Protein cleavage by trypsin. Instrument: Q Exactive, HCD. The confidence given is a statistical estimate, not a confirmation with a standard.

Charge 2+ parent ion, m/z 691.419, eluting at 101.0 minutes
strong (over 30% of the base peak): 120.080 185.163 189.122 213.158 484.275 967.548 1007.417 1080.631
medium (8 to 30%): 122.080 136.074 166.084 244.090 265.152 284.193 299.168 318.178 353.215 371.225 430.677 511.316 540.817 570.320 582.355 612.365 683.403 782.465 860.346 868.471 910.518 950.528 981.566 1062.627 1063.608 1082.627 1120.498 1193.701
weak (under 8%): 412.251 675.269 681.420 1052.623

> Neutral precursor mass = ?
1380.823 Da, which is the difference m/z − 1.00728 multiplied by 2.

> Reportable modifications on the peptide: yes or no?
The answer is no.

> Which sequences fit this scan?
VLSALQAVQGLLVA, 99%

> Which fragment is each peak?
185.163 a2, 189.122 y2, 213.158 b2, 284.193 y3-H2O, 299.168 int QAV, 353.215 b4-H2O, 371.225 b4, 412.251 int LQAV, 612.365 b6, 683.403 b7, 782.465 b8, 950.528 b10-NH3, 967.548 b10, 1062.627 b11-H2O, 1063.608 b11-NH3, 1080.631 b11

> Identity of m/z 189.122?
mz=189.122; ion=y2; description=the last 2 residues (VA), charge 1+

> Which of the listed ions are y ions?
y2.